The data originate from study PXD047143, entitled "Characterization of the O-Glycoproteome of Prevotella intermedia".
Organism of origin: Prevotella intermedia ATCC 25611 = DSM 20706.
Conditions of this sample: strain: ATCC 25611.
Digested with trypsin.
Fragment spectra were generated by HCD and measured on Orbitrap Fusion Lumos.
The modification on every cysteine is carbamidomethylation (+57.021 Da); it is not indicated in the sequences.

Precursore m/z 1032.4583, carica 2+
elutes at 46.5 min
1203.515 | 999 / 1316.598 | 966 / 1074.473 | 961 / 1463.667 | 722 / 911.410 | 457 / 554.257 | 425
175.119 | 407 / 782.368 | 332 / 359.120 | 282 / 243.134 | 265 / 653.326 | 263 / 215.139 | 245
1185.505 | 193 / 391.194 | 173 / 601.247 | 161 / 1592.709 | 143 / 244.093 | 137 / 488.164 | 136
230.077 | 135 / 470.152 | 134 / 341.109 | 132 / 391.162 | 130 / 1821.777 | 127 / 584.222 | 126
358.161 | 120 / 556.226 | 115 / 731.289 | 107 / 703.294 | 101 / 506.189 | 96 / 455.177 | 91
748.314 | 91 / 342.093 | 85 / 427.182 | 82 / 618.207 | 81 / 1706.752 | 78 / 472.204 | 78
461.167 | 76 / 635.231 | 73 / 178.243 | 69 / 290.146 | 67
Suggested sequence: IEDNEFLEYEEVYTDR
Posterior probability: 0.99
Mods: none | Formula: C91H130N20O35 | Monoisotopic mass: 2062.9007 Da | Error: +0.6 ppm | Explained intensity: 91% | Bond coverage: 14 of 15 | Protein's organism: Prevotella intermedia | Neutral mass: 2062.902 Da
Interpreted peaks: y1 (175.119) | a2 (215.139) | int. DN (230.077) | b2 (243.134) | int. NE (244.093) | y2 (290.146) | int. EDN-H2O (341.109) | b3 (358.161) | int. EDN (359.120) | int. NEF (391.162) | y3 (391.194) | b4-NH3 (455.177) | b4 (472.204) | int. EDNE (488.164) | int. DNEF (506.189) | y4 (554.257) | b5-NH3 (584.222) | b5 (601.247) | y5 (653.326) | b6-NH3 (731.289) | b6 (748.314) | y6 (782.368) | y7 (911.410) | y8 (1074.473) | y9-H2O (1185.505) | y9 (1203.515) | y10 (1316.598) | y11 (1463.667) | y12 (1592.709) | y13 (1706.752) | y14 (1821.777)